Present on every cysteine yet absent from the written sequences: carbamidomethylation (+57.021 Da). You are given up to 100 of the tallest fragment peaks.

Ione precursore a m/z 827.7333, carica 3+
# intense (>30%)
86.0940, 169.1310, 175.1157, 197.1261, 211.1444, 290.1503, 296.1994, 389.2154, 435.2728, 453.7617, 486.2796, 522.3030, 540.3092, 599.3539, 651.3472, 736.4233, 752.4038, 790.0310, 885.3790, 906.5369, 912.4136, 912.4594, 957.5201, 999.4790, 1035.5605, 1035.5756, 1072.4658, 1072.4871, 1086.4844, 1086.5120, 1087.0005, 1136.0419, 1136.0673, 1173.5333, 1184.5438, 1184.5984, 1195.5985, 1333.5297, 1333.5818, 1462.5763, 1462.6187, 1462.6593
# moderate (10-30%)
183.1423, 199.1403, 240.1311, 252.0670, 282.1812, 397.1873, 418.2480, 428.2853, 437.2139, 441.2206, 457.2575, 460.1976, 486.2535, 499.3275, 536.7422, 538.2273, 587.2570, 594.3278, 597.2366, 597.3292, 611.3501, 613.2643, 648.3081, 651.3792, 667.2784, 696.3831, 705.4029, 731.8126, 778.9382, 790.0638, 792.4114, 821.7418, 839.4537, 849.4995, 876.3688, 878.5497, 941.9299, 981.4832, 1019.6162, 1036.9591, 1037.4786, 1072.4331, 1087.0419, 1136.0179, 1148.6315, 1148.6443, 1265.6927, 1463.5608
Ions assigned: 175.1157 (y1 +R); 435.2728 (y3 +FI); 522.3030 (y4 +S); 651.3472 (y5 +E); 752.4038 (y6 +T); 912.4136 (y7 +C); 1072.4658 (y8 +C); 587.2570 (y9^2 +T); 1333.5297 (y10 +C); 667.2784 (y10^2); 1462.5763 (y11 +E); 885.3790 (y14^2 +HGL); 941.9299 (y15^2 +I); 1036.9591 (y16^2 +W(kyn)); 1086.4844 (y17^2 +V); 1136.0179 (y18^2 +V); 1184.5438 (y19^2 +P); 790.0310 (y19^3); 211.1444 (b2 +IP); 599.3539 (b5 +VVW(kyn)); 849.4995 (b7 +IH); 906.5369 (b8 +G); 453.7617 (b8^2); 1019.6162 (b9 +L); 1148.6443 (b10 +E); 418.2480 (y3-NH3); 876.3688 (y14-H2O^2); 821.7418 (prec-H2O^3); 296.1994 (internal PVV); 437.2139 (internal HGLE); 86.0940 (Imm-L/I)
Suggested sequence: IPVVW(kyn)IHGLECTCCTESFIR (90%)
Modifications: oxidation to kynurenine on W5 | Elemental formula: C108H169N29O32S3 | Explained intensity: 39% | Bond coverage: 18 of 19 | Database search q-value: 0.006 | Precursor neutral mass: 2480.178 Da | Order not shown by the fragments: F18-I19

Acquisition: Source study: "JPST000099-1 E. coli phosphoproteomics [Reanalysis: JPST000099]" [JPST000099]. Derived from Escherichia coli. Recorded for this sample: extract: phosphopeptide enrichment. Enzyme used for proteolysis: trypsin. The spectra were recorded on TripleTOF 5600.